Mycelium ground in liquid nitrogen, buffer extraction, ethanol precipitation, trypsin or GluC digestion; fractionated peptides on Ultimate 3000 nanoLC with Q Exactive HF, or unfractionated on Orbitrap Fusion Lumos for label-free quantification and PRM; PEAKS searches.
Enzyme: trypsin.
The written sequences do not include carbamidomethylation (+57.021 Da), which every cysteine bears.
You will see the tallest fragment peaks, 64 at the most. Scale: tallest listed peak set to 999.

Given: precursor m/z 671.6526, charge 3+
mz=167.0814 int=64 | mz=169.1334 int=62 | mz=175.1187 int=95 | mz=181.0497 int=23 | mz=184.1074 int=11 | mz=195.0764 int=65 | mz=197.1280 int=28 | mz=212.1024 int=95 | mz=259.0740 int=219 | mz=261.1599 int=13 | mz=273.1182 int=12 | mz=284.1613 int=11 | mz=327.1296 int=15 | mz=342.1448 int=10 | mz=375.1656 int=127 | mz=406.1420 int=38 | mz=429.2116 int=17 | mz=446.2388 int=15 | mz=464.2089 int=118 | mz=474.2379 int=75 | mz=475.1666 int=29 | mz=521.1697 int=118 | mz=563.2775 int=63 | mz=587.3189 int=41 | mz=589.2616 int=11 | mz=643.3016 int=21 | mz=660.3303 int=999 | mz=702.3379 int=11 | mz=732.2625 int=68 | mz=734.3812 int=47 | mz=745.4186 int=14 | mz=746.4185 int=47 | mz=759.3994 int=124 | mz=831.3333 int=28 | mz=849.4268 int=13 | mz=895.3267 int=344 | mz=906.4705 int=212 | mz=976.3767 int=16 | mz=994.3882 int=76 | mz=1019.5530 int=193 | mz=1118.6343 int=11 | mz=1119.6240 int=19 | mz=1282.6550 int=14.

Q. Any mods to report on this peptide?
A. Yes. What should be reported: cyclisation to pyroglutamate on the N-terminus and oxidation on M2.

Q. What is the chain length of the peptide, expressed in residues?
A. The peptide is 17 residues long.

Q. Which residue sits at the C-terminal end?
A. Arginine, i.e. R.

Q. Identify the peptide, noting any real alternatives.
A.
  [-17.0265]-QM[+15.9949]FDPNYVLFVPVSSDR | high, 99%

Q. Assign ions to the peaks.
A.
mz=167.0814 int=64 unassigned | mz=169.1334 int=62 VP-28 internal | mz=175.1187 int=95 y1 | mz=181.0497 int=23 unassigned | mz=184.1074 int=11 PN-28 internal | mz=195.0764 int=65 b2-64 | mz=197.1280 int=28 VP internal | mz=212.1024 int=95 PN internal | mz=259.0740 int=219 b2 | mz=261.1599 int=13 LF internal | mz=273.1182 int=12 y2-17 | mz=284.1613 int=11 PVS internal | mz=327.1296 int=15 DPN internal | mz=342.1448 int=10 b3-64 | mz=375.1656 int=127 PNY internal | mz=406.1420 int=38 b3 | mz=429.2116 int=17 unassigned | mz=446.2388 int=15 unassigned | mz=464.2089 int=118 y4 | mz=474.2379 int=75 unassigned | mz=475.1666 int=29 unassigned | mz=521.1697 int=118 b4 | mz=563.2775 int=63 y5 | mz=587.3189 int=41 PNYVL internal | mz=589.2616 int=11 unassigned | mz=643.3016 int=21 y6-17 | mz=660.3303 int=999 y6 | mz=702.3379 int=11 unassigned | mz=732.2625 int=68 b6 | mz=734.3812 int=47 PNYVLF internal | mz=745.4186 int=14 unassigned | mz=746.4185 int=47 unassigned | mz=759.3994 int=124 y7 | mz=831.3333 int=28 b7-64 | mz=849.4268 int=13 unassigned | mz=895.3267 int=344 b7 | mz=906.4705 int=212 y8 | mz=976.3767 int=16 b8-18 | mz=994.3882 int=76 b8 | mz=1019.5530 int=193 y9 | mz=1118.6343 int=11 unassigned | mz=1119.6240 int=19 unassigned | mz=1282.6550 int=14 unassigned.

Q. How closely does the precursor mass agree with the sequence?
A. Against the calculated m/z of 671.6523, the error is +0.5 ppm.

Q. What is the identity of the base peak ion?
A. Peak m/z 660.3303 -> y6: the last 6 residues (PVSSDR), charge 1+.

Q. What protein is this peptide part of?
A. HECT-type E3 ubiquitin transferase (SMACR_06263, A0A8S8ZDN5), residues 3691 to 3707.

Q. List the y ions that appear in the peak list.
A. y1, y4, y5, y6, y7, y8 and y9.